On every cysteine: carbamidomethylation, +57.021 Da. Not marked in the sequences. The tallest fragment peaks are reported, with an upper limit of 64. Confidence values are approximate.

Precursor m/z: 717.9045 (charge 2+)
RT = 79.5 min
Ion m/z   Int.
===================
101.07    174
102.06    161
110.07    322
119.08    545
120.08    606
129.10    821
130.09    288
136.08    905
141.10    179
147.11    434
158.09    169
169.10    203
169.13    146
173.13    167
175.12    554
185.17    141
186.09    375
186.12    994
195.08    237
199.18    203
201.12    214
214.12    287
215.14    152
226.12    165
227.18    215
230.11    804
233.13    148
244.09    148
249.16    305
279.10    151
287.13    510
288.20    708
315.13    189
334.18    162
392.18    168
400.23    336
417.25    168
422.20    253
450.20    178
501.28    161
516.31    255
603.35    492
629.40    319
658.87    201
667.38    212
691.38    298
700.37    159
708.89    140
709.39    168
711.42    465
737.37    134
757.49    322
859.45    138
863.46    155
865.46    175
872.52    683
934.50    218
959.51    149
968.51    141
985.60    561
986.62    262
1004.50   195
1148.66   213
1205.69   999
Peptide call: TQGYIDKLVELR (confidence 0.99)
Precursor mass error: +4.6 ppm
Explained intensity: 48%
Bond coverage: 11 of 11
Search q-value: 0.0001
Order not fixed by the main ion series: none
What each peak is: 1205.69: y10, 136.08: immonium Y, 230.11: b2, 288.20: y2, 872.52: y7, 985.60: y8, 175.12: y1, 287.13: b3, 603.35: y10++, 186.09: int. QG, 757.49: y6, 629.40: y5, 516.31: y4, 422.20: a4, 1148.66: y9, 667.38: y11++, 658.87: y11-NH3++, 450.20: b4, 101.07: immonium Q, 158.09: y1-NH3, 417.25: y3, 392.18: int. YID, 709.39: p-NH3++, 334.18: int. GYI, 102.06: immonium E

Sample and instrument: Proteins were proteolysed with trypsin.